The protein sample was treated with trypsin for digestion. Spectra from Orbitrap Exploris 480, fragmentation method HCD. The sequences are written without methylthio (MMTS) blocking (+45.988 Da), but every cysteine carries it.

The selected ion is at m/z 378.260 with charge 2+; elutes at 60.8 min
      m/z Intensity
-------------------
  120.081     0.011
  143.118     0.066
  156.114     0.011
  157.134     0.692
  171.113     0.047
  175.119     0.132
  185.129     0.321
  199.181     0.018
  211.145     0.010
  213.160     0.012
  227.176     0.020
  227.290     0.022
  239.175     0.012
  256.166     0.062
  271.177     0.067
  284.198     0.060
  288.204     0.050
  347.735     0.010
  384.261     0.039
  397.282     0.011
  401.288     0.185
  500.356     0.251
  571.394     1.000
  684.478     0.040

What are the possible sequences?
ALAVLIR, probability 99%

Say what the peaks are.
int AV-CO at 143.118, a2 at 157.134, int AV at 171.113, y1 at 175.119, b2 at 185.129, int LI-CO at 199.181, int VL at 213.160, int LI at 227.176, b3 at 256.166, y2-NH3 at 271.177, int LAV at 284.198, y2 at 288.204, y3-NH3 at 384.261, int LAVL at 397.282, y3 at 401.288, y4 at 500.356, y5 at 571.394, y6 at 684.478